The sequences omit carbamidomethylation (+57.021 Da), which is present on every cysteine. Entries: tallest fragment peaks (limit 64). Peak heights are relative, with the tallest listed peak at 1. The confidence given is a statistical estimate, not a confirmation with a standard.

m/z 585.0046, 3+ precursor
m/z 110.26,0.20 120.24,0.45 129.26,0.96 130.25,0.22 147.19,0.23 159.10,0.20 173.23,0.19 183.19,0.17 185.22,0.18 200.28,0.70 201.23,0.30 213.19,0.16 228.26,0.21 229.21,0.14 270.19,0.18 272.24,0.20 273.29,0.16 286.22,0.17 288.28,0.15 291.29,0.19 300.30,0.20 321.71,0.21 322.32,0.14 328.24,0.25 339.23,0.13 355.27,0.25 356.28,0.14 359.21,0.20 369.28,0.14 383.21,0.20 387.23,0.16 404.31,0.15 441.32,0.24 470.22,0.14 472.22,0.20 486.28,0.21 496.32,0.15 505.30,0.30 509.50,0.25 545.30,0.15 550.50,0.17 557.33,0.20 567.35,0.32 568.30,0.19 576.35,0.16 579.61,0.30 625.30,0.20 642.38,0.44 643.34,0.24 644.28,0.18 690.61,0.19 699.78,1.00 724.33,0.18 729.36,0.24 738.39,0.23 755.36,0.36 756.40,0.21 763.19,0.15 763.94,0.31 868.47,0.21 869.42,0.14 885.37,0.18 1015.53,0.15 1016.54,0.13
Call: NLKPDGLFLLHTIGSK
Confidence in the match: 70%
Runners-up: NLKPDGIFLLHTIGSK 30%
I/L variants: identical fragment masses.
Neutral mass: 1751.992 Da
Peak identities under the best match: H immonium = 110.26; F immonium = 120.24; y1-H2O = 129.26; y1 = 147.19; a2 = 200.28; b2 = 228.26; y3 = 291.29; y6^2+ = 321.71; a3 = 328.24; b3-NH3 or y9^3+ = 339.23; y4-NH3 = 387.23; y4 = 404.31; y5 = 505.30; y14^3+ = 509.50; y6 = 642.38; y6 isotope = 643.34; y13^2+ = 699.78; b7 = 738.39; y7 = 755.36; y7 isotope = 756.40; y8 = 868.47; y8 isotope = 869.42; b8 = 885.37; y9 = 1015.53

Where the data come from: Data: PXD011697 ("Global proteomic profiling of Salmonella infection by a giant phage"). The specimen is from Salmonella phage SPN3US. The sample: material: cells; medium: M9CA medium with glucose. Enzyme used for proteolysis: trypsin. Recorded on Orbitrap Fusion Lumos. Fragment masses are of low resolution, good to about 0.5 m/z.